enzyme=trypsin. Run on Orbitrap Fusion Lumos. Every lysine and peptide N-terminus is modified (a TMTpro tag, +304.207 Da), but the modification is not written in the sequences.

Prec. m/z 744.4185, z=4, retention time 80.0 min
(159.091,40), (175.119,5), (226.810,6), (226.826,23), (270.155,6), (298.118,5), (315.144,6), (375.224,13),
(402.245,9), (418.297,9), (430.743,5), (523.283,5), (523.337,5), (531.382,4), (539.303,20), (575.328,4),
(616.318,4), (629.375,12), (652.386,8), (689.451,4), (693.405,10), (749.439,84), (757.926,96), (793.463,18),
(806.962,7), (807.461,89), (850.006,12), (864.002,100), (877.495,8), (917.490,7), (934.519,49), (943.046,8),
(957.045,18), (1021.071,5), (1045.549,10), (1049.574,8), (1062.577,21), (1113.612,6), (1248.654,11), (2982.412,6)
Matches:
* LLTGLSRPDAGEVLWQGQPLHQVR, 0.99
Precursor error: -0.8 ppm
Matched intensity: 89%
Bonds covered: 17 of 23
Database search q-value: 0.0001
Neutral mass: 2973.645 Da
Order not fixed by the main ion series: T3-G4, L5-R7, P8-D9, A10-G11, Q22-V23
Assigned peaks: 159.09 [Imm-W], 175.12 [y1], 270.16 [y4 2+], 315.14 [WQ internal], 375.22 [y6 2+], 402.25 [y3], 418.30 [b1], 430.74 [y7-NH3 2+], 523.28 [y9-NH3 2+], 523.34 [b7 2+], 531.38 [b2], 539.30 [y4], 575.33 [PLHQV internal], 616.32 [y10-NH3 2+], 629.38 [b9 2+], 652.39 [y5], 689.45 [b4], 693.41 [b11 2+], 749.44 [y6], 757.93 [b12 2+], 807.46 [b13 2+], 864.00 [b14 2+], 877.50 [y7], 917.49 [y8-NH3], 934.52 [y8], 957.05 [b15 2+], 1021.07 [b16 2+], 1045.55 [y9-NH3], 1049.57 [b17 2+], 1062.58 [y9], 1113.61 [b18 2+], 1248.65 [y10]